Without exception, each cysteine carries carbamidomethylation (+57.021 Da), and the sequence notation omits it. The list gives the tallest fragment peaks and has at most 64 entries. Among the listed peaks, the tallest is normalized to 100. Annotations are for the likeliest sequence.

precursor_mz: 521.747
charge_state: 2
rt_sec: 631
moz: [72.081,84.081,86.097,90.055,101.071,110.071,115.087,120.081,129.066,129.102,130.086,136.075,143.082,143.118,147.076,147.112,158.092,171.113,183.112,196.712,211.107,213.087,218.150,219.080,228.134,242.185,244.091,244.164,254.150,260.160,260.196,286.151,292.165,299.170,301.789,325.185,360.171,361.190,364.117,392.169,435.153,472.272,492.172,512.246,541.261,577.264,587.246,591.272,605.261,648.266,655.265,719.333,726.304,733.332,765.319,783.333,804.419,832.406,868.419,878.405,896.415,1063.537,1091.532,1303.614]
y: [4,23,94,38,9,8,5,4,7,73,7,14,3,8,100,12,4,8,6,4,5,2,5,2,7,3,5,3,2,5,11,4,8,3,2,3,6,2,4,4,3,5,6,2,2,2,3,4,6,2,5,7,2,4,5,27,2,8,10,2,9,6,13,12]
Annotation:
- 147.076: y2
- 86.097: imm. L/I
- 90.055: y1
- 783.333: b7
- 84.081: imm. K-17
- 136.075: imm. Y
- 868.419: a8
- 896.415: b8
- 143.118: internal GI-28
- 171.113: internal GI
- 292.165: b2
- 719.333: b7-64
- 228.134: internal GIG
- 129.066: y2-18
- 765.319: b7-18
- 260.160: y3
- 655.265: b5
- 392.169: b7^2
- 364.117: internal SEM(ox)
- 591.272: b5-64
- 299.170: y4-18
- 435.153: internal SEM(ox)A
- 219.080: internal M(ox)A
- 726.304: b6
- 361.190: b3-18
- 878.405: b8-18
Interpretation: YKSEM(ox)AGIGA
Assignment confidence: 0.98
Modifications: oxidation on M5
Molecular formula: C44H71N11O16S
Calculated monoisotopic mass: 1041.4801 Da
Matched intensity: 60%
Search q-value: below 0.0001
Protein match: Uncharacterized protein (SMACR_03617, A0A8S8ZZ68)
Precursor neutral mass: 1041.479 Da

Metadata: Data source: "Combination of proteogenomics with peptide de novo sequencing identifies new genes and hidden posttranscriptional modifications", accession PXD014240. The sample derives from Sordaria macrospora. The sample: strain: R19027 (wild type); genotype: wild type; genome: PRJNA391581; material: mycelium; time: 7 days; medium: BMM liquid medium; method: trypsin digestion, pH 8. Proteins were subjected to digestion with trypsin.